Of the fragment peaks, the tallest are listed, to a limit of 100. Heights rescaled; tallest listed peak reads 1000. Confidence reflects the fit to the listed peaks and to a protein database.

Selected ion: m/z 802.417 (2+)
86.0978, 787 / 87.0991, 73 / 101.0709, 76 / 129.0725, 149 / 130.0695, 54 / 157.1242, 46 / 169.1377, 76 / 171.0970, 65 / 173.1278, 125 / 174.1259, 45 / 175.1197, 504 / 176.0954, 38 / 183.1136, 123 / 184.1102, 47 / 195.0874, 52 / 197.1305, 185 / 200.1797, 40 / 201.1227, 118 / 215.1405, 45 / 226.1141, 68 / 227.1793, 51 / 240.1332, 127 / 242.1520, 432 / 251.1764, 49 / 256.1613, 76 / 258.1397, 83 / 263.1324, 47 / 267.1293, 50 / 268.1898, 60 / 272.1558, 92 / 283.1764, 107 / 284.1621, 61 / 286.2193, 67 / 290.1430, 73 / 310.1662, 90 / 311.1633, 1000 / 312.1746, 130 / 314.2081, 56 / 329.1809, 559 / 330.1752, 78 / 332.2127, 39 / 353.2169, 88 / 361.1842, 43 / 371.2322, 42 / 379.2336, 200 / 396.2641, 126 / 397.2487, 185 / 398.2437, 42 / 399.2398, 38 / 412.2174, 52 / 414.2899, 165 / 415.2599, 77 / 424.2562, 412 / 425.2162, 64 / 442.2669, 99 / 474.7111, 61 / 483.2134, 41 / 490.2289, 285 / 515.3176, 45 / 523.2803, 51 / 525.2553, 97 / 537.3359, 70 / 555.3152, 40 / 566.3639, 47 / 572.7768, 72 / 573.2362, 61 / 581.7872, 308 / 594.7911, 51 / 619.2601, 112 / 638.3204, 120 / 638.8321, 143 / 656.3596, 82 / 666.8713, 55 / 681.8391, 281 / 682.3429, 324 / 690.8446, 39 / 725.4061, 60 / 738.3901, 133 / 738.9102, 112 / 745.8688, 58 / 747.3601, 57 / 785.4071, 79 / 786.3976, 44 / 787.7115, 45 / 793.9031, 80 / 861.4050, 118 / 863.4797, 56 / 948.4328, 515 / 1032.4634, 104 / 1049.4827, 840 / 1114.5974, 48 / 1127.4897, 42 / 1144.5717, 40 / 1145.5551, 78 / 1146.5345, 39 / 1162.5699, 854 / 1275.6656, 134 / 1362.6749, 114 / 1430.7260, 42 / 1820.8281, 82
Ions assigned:
86.0978 → immonium L/I
87.0991 → immonium L/I isotope
101.0709 → a2
173.1278 → internal LS-CO
175.1197 → y1
183.1136 → internal LS-H2O
197.1305 → internal IT-H2O
201.1227 → internal LS
215.1405 → internal IT
227.1793 → internal II
240.1332 → internal KE-H2O
242.1520 → b3
258.1397 → internal KE
272.1558 → internal ALS
290.1430 → y2
311.1633 → b4-H2O
314.2081 → internal LSI
329.1809 → b4
330.1752 → internal SNK
361.1842 → y3
415.2599 → internal SIIT
424.2562 → b5-H2O
442.2669 → b5
474.7111 → y8^2
490.2289 → y4
525.2553 → y9^2
537.3359 → b6-H2O
572.7768 → y10-H2O^2
581.7872 → y10^2
619.2601 → y5
638.3204 → y11^2
638.8321 → y11^2 isotope
681.8391 → y12^2
682.3429 → y12^2 isotope
725.4061 → b8-H2O
738.3901 → y13^2
747.3601 → y6
793.9031 → precursor-NH3^2
861.4050 → y7
948.4328 → y8
1032.4634 → y9-NH3
1049.4827 → y9
1114.5974 → b11
1144.5717 → y10-H2O
1145.5551 → y10-NH3
1162.5699 → y10
1275.6656 → y11
1362.6749 → y12
Top candidate: GALSIITSNKEEADR (99%)
Intensity explained: 74%; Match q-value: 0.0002; From protein: Aspartate aminotransferase (412675, A0A7M7R6C8); Observed mass: 1602.819 Da

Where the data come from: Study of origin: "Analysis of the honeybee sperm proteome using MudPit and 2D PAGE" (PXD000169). The sample material stems from Apis mellifera. Sample details: material: sperm; time: adult male, 2-3 weeks after emergence; method: MudPIT, strong cation exchange then C18, Agilent QTOF. Protein digestion was performed with trypsin.